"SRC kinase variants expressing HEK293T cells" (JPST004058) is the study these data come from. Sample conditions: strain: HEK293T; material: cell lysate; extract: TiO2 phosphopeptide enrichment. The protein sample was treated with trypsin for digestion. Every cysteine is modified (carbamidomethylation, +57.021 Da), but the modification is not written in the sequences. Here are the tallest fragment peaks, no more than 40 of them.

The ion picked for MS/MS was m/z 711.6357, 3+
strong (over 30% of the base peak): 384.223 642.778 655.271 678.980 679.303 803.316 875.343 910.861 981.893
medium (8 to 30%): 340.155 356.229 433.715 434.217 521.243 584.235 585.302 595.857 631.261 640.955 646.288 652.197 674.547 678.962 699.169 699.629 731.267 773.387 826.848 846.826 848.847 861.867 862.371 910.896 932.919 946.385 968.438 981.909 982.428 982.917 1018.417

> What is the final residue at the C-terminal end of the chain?
Arginine, i.e. R.

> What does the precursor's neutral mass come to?
Multiplying (m/z − 1.00728) by 3 gives a neutral mass of 2131.885 Da.

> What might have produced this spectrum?
VAAAAGSGPS[Phospho]PPGS[Phospho]PGHDRER (confidence 0.98)

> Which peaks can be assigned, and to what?
356.229 [a5], 384.223 [b5], 433.715 [y7++], 585.302 [b8], 642.778 [y11++], 678.980 [precursor-H3PO4+++], 803.316 [y14++], 846.826 [y15++], 861.867 [y17-H3PO4++], 862.371 [y17-H3PO4++ 13C], 875.343 [y16++], 910.861 [y17++], 932.919 [y19-H3PO4++], 968.438 [y20-H3PO4++], 981.893 [y19++]

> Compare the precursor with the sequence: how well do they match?
m/z (calc) = 711.6352; error = +0.7 ppm.